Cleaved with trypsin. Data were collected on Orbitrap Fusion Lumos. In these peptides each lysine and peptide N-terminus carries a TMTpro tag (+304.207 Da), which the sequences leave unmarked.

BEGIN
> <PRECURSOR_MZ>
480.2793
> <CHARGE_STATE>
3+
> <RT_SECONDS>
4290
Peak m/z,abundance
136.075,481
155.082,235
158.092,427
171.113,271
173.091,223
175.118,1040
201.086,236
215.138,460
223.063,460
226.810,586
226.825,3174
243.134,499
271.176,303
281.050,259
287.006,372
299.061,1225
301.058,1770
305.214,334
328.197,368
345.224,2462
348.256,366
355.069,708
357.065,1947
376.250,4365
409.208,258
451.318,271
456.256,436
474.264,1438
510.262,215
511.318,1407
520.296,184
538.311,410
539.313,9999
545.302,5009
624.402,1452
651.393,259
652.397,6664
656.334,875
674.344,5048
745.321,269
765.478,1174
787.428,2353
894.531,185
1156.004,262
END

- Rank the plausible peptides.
  AYILEAEGIR
Match probability: 99%
Other candidates: nothing close

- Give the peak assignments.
  * 175.118 = y1
* 345.224 = y3
* 474.264 = y4
* 545.302 = y5
* 674.344 = y6
* 787.428 = y7
* 376.250 = b1
* 539.313 = b2
* 652.397 = b3
* 765.478 = b4
* 894.531 = b5
* 158.092 = y1-NH3
* 271.176 = y2-NH3
* 328.197 = y3-NH3
* 456.256 = y4-H2O
* 656.334 = y6-H2O
* 348.256 = a1
* 511.318 = a2
* 624.402 = a3
* 171.113 = internal GI
* 173.091 = internal EA-CO
* 201.086 = internal EA
* 215.138 = internal LE-CO
* 243.134 = internal LE
* 136.075 = imm Y
* 305.214 = intact tag

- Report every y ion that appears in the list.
  y1, y3, y4, y5, y6 and y7.